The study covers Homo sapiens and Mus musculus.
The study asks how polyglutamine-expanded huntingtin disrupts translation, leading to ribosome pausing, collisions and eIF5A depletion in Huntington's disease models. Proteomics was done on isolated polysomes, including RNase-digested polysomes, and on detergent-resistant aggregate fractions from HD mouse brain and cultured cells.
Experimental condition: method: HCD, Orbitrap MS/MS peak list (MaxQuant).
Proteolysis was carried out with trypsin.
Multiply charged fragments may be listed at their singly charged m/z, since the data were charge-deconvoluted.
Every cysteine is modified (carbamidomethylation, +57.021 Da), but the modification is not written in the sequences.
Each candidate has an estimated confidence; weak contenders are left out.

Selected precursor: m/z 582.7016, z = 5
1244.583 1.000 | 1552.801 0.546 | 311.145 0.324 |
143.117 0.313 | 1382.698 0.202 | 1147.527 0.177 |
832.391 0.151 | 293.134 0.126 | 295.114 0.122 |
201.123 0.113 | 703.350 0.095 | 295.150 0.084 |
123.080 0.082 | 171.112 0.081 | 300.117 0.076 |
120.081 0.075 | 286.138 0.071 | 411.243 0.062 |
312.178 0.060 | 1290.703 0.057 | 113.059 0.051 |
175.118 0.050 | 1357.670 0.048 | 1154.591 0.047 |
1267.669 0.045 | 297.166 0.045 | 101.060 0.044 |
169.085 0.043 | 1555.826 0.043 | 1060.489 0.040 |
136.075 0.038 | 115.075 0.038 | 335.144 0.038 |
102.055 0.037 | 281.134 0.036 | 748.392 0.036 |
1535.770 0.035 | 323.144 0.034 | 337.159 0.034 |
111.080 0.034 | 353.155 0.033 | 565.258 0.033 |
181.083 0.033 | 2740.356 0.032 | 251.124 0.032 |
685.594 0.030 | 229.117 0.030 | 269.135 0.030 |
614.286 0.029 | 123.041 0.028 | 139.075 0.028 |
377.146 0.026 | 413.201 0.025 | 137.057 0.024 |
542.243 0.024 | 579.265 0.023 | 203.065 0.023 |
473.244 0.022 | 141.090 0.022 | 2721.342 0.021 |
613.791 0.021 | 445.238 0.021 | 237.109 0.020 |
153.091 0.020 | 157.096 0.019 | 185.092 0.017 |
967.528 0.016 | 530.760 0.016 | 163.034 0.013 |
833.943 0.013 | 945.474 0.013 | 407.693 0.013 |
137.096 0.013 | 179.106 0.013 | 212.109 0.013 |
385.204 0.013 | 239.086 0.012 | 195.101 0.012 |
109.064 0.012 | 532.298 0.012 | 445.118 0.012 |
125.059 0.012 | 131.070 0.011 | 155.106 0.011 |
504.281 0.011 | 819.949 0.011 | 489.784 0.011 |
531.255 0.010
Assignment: GLDISNVKHVINFDLPSDIEEYVHR, 0.99
PTMs: none | Calculated monoisotopic mass: 2908.4719 Da | Error: -0.1 ppm | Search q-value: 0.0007 | Precursor neutral mass: 2908.472 Da | Residues the ladder does not order: G1-L2, I4-V10, I11-N12, F13-D14, E21-Y22
Fragment assignments:
175.118 y1
312.178 y2
411.243 y3
703.350 y5
832.391 y6
945.474 y7
473.244 y7^2+
1060.489 y8
530.760 y8^2+
1147.527 y9
1244.583 y10
1357.670 y11
171.112 b2
286.138 b3
532.298 b10^2+
1290.703 b12
1552.801 b14
295.150 y2-NH3
407.693 y6-H2O^2+
565.258 y9-H2O^2+
613.791 y10-H2O^2+
614.286 y10-NH3^2+
2721.342 y23-H2O
1535.770 b14-NH3
143.117 a2
157.096 int(PS-CO)
185.092 int(PS)
201.123 int(IS)
203.065 int(SD)
229.117 int(LD)
300.117 int(PSD)
377.146 int(NFD)
413.201 int(DLPS)
542.243 int(PSDIE)
102.055 imm E
120.081 imm F
136.075 imm Y